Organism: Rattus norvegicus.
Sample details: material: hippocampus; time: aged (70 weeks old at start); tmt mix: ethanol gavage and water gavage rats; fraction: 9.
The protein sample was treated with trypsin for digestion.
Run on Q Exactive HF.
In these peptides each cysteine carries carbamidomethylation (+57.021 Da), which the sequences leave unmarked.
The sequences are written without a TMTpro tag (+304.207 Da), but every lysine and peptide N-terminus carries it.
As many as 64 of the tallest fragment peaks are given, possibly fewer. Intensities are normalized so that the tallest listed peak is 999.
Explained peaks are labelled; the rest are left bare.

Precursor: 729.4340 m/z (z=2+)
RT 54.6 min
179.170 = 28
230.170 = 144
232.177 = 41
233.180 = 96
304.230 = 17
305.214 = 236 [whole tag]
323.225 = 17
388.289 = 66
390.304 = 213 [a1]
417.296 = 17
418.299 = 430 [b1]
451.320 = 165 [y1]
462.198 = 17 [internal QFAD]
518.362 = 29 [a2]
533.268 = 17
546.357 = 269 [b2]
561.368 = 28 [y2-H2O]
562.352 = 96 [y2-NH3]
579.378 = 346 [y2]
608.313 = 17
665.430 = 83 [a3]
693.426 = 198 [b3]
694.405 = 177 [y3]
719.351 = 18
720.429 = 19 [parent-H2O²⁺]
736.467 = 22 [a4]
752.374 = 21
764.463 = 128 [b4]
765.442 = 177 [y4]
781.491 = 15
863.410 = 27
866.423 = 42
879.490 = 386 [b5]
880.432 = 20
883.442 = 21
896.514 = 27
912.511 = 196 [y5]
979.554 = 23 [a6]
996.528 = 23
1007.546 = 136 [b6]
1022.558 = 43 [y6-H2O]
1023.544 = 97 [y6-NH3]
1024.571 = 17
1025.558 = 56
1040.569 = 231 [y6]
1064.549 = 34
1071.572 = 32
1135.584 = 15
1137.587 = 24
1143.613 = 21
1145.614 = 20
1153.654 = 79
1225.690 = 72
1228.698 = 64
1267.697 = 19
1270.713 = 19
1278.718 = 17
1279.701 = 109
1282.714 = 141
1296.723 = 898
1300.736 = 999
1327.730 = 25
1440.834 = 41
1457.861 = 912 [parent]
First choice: IQFADQK
Estimated confidence: very high, 99%
Also possible: none
Molecular formula: C54[13C]14H110N12[15N]4O18
Explained intensity: 58%
Cleavages seen: 6 of 6
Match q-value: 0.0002
Protein's organism: Rattus norvegicus
Measured neutral mass: 1456.853 Da